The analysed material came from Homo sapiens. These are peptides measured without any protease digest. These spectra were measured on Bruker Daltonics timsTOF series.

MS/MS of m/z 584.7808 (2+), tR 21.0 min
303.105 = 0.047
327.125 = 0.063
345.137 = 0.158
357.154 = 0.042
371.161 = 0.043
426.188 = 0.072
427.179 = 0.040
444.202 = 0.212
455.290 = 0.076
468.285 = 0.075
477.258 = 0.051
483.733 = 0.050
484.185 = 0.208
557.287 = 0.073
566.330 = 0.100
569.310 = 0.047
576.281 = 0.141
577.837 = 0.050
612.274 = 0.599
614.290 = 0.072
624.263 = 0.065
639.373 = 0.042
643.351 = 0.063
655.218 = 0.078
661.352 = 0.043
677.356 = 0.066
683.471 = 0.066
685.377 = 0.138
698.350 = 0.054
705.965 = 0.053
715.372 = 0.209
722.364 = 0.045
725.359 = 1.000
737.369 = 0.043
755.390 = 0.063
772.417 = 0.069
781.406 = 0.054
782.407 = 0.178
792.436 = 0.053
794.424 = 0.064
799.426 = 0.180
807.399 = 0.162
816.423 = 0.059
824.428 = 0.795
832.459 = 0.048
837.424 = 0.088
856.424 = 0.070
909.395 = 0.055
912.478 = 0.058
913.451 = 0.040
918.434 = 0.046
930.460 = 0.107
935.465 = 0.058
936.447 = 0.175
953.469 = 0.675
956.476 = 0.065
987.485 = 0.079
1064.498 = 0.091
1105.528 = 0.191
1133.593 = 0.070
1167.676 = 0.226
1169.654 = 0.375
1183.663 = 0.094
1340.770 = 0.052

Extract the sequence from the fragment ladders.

Precursor m/z 584.7808 at 2+ works out to 1167.547 Da neutral mass.

The y ladder begins at 19.018 (water plus a proton) and is read from the C-terminus:
y(n) 484.185: +465.167 = a gap (residues unknown)
y(n) 612.274: +128.089 = K
y(n) 725.359: +113.085 = L/I
y(n) 824.428: +99.069 = V
y(n) 953.469: +129.041 = E
Spacing between the final y ion and MH+: 215.09 = a gap that fits N + T, or Q + S (order open)

b ladder (N-terminus first), start = proton (1.007):
b(n) 345.137: +344.130 = a gap (residues unknown)
b(n) 444.202: +99.065 = V
b(n) 557.287: +113.085 = L/I
b(n) 685.377: +128.090 = K
b(n) 799.426: +114.049 = N
b(n) 930.460: +131.034 = M
b(n) 987.485: +57.025 = G
Beyond the last b ion, up to the whole peptide (MH+, less water): 163.06 = Y

Putting the steps together: <gap 215.09>EVLKNMGY. This is not a full sequence. Each L may be isoleucine.

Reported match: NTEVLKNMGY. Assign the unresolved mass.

Gap 215.09 -> NT (215.091)
The whole peptide comes to 1167.559 Da, against 1167.547 measured.

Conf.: very high, 99%
Annotation: {"725.359": "y6", "824.428": "y7", "953.469": "y8", "612.274": "y5", "444.202": "b4", "484.185": "y4", "799.426": "b7", "782.407": "b7-NH3", "936.447": "y8-NH3", "807.399": "y7-NH3", "345.137": "b3", "685.377": "b6", "930.460": "b8", "987.485": "b9", "455.290": "int. VLKN", "557.287": "b5", "426.188": "b4-H2O", "327.125": "b3-H2O", "935.465": "y8-H2O", "781.406": "b7-H2O", "303.105": "int. NMG", "913.451": "b8-NH3", "427.179": "b4-NH3"}